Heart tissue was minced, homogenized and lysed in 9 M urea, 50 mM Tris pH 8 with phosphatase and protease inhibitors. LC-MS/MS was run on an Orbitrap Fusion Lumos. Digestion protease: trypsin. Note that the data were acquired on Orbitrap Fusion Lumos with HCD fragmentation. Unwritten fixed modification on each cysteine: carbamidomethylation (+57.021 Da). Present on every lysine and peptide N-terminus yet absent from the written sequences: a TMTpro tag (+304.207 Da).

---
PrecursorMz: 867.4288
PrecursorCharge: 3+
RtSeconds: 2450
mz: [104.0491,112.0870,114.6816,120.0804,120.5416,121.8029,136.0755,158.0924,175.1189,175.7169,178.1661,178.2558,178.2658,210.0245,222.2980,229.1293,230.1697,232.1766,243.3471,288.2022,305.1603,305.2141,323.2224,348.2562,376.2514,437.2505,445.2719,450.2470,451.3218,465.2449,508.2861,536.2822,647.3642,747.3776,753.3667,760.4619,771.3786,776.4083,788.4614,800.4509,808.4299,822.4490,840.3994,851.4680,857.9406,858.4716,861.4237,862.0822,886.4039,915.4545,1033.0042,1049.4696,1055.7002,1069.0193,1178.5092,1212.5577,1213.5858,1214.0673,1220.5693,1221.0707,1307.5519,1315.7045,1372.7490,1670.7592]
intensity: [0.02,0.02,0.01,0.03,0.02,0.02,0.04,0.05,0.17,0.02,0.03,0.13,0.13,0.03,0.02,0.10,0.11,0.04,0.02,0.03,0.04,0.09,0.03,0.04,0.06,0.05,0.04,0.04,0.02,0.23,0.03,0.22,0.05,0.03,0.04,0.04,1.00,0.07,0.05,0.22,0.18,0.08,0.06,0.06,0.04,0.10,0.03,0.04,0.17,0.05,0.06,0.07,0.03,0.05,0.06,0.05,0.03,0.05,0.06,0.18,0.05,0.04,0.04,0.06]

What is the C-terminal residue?
Arginine (R).

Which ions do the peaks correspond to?
112.0870 -> immonium R-NH3, 120.0804 -> immonium F, 136.0755 -> immonium Y, 158.0924 -> y1-NH3, 175.1189 -> y1, 305.1603 -> y2-NH3, 305.2141 -> whole tag, 437.2505 -> a1, 450.2470 -> y4, 465.2449 -> b1, 508.2861 -> a2, 536.2822 -> b2, 647.3642 -> b6 2+, 747.3776 -> b4, 753.3667 -> y7-H2O, 771.3786 -> y7, 776.4083 -> b8 2+, 857.9406 -> b9 2+, 861.4237 -> b5, 886.4039 -> y8, 915.4545 -> b10 2+, 1033.0042 -> y15 2+, 1049.4696 -> y9, 1178.5092 -> y10, 1213.5858 -> b16 2+, 1307.5519 -> y11

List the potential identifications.
CAPNNKEEYN(deam)GYTGAFR - very high, 99%

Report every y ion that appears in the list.
y1, y4, y7, y8, y9, y10, y11 and y15.

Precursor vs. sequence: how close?
Since the calculated m/z is 867.4280, the error works out to +0.9 ppm.

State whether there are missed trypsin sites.
Yes, 1; the enzyme did not cut after K6.

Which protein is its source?
Serotransferrin (Tf, Q921I1), residues 526 to 542 (other genes whose proteins hold it: 1).